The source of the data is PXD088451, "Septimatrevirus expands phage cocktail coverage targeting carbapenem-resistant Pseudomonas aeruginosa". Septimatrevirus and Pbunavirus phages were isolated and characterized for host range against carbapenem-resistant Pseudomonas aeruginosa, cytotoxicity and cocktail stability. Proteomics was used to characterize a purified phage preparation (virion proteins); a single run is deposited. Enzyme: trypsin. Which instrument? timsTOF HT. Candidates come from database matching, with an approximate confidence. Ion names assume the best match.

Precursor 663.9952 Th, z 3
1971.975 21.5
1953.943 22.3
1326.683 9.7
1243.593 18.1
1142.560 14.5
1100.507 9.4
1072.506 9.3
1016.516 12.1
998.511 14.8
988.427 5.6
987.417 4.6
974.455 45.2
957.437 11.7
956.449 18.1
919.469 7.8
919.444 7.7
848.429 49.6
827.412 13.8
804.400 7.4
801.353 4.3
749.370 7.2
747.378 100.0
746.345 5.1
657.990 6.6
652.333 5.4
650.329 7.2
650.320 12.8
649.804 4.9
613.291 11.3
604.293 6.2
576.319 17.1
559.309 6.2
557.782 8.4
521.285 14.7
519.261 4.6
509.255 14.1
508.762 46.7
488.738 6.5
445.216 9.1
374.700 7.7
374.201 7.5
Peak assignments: [(521.285, "y4"), (650.329, "y5"), (747.378, "y6"), (848.429, "y7"), (919.469, "y8"), (1016.516, "y9"), (508.762, "y9 2+"), (576.319, "b5"), (974.455, "b9"), (1142.560, "b11"), (1243.593, "b12"), (998.511, "y9-H2O"), (445.216, "b4-H2O"), (827.412, "b8-H2O"), (956.449, "b9-H2O"), (613.291, "b12-H2O 2+"), (657.990, "precursor-H2O 3+")]
Rank 1: EPVHLPDGEPATPEFAQR, probable
Modified residues: none
Monoisotopic mass: 1988.9592 Da
Share of listed intensity explained: 66%
Backbone bonds with an ion: 7 of 17
Observed mass: 1988.964 Da
Stretches of unproven order: E1-L5, P6-E9, F15-R18